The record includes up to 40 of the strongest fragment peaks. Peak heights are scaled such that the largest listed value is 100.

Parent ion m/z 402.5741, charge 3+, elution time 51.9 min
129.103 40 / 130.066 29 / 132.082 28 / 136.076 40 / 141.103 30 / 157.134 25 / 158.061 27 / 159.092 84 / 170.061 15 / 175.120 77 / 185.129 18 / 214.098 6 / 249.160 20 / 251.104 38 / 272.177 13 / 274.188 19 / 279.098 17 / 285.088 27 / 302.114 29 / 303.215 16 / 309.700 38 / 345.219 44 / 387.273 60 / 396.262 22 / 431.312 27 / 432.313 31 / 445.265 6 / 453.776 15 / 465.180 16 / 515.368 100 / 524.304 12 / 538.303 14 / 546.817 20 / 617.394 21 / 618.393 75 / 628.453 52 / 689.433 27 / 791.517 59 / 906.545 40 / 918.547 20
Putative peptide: IWDYLKLVR - 0.99
Modified residues: none
Explained intensity: 56%
Bonds covered: 8 of 8
From protein: Developmentally-regulated GTP-binding protein 1 (DRG1, Q9Y295)
Neutral mass: 1204.700 Da
Residues the ladder does not order: none
What each peak is:
- 136.076: immonium Y
- 159.092: immonium W
- 175.120: y1
- 251.104: DY-CO internal
- 272.177: a2
- 274.188: y2
- 279.098: DY internal
- 302.114: WD internal
- 387.273: y3
- 396.262: y6++
- 445.265: y7-NH3++
- 453.776: y7++
- 465.180: WDY internal
- 515.368: y4
- 538.303: y8-NH3++
- 546.817: y8++
- 628.453: y5
- 791.517: y6
- 906.545: y7

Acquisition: Sampled organism(s): Homo sapiens. Digested with trypsin. Tandem mass spectra were obtained by HCD.